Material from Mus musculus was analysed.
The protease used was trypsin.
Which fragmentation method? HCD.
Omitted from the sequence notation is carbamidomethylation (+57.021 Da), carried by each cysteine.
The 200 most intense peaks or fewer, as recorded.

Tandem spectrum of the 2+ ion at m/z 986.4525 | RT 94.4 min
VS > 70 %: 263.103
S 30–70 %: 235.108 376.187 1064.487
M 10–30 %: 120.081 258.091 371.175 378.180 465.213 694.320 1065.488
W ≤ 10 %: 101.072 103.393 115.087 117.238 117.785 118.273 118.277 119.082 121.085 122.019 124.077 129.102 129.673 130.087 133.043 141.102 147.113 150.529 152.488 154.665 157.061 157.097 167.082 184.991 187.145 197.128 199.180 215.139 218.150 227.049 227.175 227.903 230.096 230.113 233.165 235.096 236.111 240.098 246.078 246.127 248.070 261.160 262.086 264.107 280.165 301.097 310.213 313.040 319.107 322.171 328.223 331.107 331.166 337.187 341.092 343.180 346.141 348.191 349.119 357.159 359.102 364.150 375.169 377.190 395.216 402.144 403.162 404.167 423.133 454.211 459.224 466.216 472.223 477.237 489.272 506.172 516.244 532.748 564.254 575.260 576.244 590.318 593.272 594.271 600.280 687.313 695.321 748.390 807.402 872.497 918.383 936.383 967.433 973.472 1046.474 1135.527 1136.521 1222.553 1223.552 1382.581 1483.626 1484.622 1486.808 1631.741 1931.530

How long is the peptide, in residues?
The peptide has 17 residues.

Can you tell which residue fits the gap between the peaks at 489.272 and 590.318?
The peaks are 101.046 apart, matching threonine (T) with residue mass 101.048.

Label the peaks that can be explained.
147.11 y1 +K, 218.15 y2 +A, 378.18 y3 +C, 465.21 y4 +S, 593.27 y5 +Q, 694.32 y6 +T, 807.40 y7 +I, 967.43 y8 +C, 1064.49 y9 +P, 532.75 y9(2+), 1135.53 y10 +A, 1222.55 y11 +S, 1382.58 y12 +C, 1483.63 y13 +T, 263.10 b2 +DF, 376.19 b3 +L, 489.27 b4 +L, 590.32 b5 +T, 129.10 y1-H2O, 130.09 y1-NH3, 575.26 y5-H2O, 576.24 y5-NH3, 1046.47 y9-H2O, 235.11 a2, 348.19 a3, 187.15 LT-CO internal, 197.13 LT-H2O internal, 199.18 LL-CO internal, 215.14 LT internal, 227.18 LL internal, 230.10 PC-CO internal, 230.11 TQ internal, 233.17 FL-CO internal, 248.07 CS internal, 258.09 PC internal, 261.16 FL internal, 262.09 TC internal, 301.10 CSA-H2O internal, 310.21 LLT-H2O internal, 319.11 CSA internal, 328.22 LLT internal, 331.11 TCS-H2O internal, 349.12 TCS internal, 357.16 LTC-H2O internal, 371.18 PCI internal, 375.17 LTC internal, 472.22 PCIT internal, 600.28 PCITQ internal, 687.31 PCITQS internal, 101.07 Imm-Q, 120.08 Imm-F, 133.04 Imm-C(cam), 121.09 Imm-F+i, 236.11 a2+i, 264.11 b2+i, 377.19 b3+i, 466.22 y4+i, 594.27 y5+i, 695.32 y6+i, 1065.49 y9+i, 1136.52 y10+i, 1223.55 y11+i, 1484.62 y13+i

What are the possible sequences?
DFLLTCSAPCITQSCAK
How sure: 0.99